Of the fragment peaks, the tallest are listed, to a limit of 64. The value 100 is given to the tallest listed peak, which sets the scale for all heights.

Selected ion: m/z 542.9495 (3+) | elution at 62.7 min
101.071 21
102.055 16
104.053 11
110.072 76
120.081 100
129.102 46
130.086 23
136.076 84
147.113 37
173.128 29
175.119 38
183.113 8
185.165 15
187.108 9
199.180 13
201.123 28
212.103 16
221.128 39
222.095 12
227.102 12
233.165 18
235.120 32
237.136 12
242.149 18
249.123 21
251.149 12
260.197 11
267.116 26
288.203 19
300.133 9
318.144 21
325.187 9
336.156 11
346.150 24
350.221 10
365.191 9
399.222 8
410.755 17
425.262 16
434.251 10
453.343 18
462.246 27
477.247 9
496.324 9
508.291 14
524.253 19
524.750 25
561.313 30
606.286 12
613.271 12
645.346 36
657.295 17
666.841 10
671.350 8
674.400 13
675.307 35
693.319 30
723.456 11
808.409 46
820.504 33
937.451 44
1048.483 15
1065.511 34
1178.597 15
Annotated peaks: 175.12 is y1 +R; 288.20 is y2 +L; 425.26 is y3 +H; 645.35 is y5 +GY; 808.41 is y6 +Y; 937.45 is y7 +E; 1065.51 is y8 +Q; 1178.60 is y9 +L; 201.12 is b2 +IS; 1048.48 is y8-NH3; 524.25 is y8-H2O^2+; 524.75 is y8-NH3^2+; 183.11 is b2-H2O; 173.13 is a2; 221.13 is int(TF-CO); 242.15 is int(LQ); 249.12 is int(TF); 251.15 is int(HL); 318.14 is int(STF-H2O); 336.16 is int(STF); 101.07 is imm Q; 102.06 is imm E; 110.07 is imm H; 120.08 is imm F; 136.08 is imm Y
Sequence: ISTFLQEYGYHLR
Estimated confidence: very strong, 99%
Calculated mass: 1625.8202 Da
Precursor error: +4.0 ppm
From protein: DNA-directed RNA polymerase II subunit RPB2 (Polr2B, P08266)
Protein's organism: Drosophila melanogaster
Residues the ladder does not order: I1-S2, T3-F4, G9-Y10

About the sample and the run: Sample: Drosophila melanogaster. Protein digestion was performed with trypsin. Setup: Q Exactive, HCD.